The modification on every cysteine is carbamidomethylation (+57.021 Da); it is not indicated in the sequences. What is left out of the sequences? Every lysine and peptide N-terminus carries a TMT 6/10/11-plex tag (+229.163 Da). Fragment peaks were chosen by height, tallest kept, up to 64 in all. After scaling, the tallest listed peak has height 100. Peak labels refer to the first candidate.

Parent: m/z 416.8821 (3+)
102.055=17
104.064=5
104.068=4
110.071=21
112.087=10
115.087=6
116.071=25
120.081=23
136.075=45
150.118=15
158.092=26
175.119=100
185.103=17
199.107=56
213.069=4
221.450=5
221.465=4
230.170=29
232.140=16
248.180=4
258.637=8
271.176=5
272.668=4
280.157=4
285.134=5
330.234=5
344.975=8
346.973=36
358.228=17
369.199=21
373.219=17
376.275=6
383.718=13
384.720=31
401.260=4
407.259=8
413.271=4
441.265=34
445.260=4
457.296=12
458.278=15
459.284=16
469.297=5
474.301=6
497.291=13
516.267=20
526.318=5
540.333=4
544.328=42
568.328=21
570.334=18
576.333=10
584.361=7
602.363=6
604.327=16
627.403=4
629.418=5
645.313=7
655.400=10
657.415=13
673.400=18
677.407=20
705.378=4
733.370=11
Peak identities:
175.12,y1
232.14,y2
369.20,y3
185.10,y3++
516.27,y4
258.64,y4++
645.31,y5
441.27,b2
604.33,b3
733.37,b4
158.09,y1-NH3
413.27,a2
576.33,a3
705.38,a4
102.06,E immonium
110.07,H immonium
112.09,R-NH3 immonium
120.08,F immonium
136.08,Y immonium
230.17,tag ion
Peptide candidates: {"PNYEFHGR": "99%"}
Modifications: only the fixed ones | Monoisotopic mass: 1247.6250 Da | Mass error: -0.4 ppm | Bonds covered: 6 of 7 | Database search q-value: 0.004

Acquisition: Species of origin: Oceanidesulfovibrio marinus. Sample conditions: run type: fraction series; strain: CS1; material: cells. The sample was digested using trypsin. Fragment spectra were generated by HCD and measured on Q Exactive Plus.